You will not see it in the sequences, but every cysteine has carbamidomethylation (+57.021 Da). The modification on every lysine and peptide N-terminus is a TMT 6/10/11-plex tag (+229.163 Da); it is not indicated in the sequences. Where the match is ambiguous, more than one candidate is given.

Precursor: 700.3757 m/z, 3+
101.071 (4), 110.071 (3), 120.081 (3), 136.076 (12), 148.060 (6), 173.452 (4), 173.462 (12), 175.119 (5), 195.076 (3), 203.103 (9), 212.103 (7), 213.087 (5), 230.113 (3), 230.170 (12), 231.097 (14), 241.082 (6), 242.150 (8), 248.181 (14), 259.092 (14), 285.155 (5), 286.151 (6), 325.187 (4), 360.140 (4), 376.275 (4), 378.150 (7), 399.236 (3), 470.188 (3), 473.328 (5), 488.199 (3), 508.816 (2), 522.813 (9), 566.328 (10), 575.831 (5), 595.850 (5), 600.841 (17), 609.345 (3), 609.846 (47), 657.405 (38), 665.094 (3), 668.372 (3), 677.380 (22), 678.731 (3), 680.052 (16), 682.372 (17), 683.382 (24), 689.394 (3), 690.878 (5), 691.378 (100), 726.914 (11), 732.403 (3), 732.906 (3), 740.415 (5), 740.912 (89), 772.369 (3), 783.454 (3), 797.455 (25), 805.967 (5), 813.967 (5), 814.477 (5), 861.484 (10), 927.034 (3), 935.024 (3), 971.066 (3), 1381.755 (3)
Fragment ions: b_9^2 at 691.378 | b_10^2 at 740.912 | b_8^2 at 609.846 | b_11^2 at 797.455 | b_8-H2O^2 at 600.841 | b_9-H2O^2 at 682.372 | y_2-H2O at 259.092 | TE internal at 231.097 | Y immonium at 136.076 | whole tag at 230.170 | b_7^2 at 566.328 | b_12^2 at 861.484 | b_6^2 at 522.813 | TE-CO internal at 203.103 | LQ internal at 242.150 | y_3 at 378.150 | QT-H2O internal at 212.103 | y_1 at 148.060 | TE-H2O internal at 213.087 | Q immonium at 101.071 | y_3-H2O at 360.140 | b_9 at 1381.755 | y_4-H2O at 488.199 | QT internal at 230.113 | b_10-NH3^2 iso1 at 732.906 | b_10-NH3^2 at 732.403
Likeliest peptide: KQGGSQSSYVLQTEE [99%]
PTMs: only the fixed ones
Precursor mass error: +5.0 ppm
Intensity explained: 63%
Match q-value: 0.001
Protein: Semenogelin-1 (SEMG1, P04279)
Protein positions: 186-200
Protein's organism: Homo sapiens
Cleavage: one end was not made by the enzyme
Order taken from the database: K1-Q6, T13-E14

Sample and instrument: Organism(s): Homo sapiens. Conditions of this sample: material: sperm from semen; clinical group: normal. The peptides come from proteins digested with trypsin. The spectra come from Orbitrap Fusion, and fragmentation was by HCD.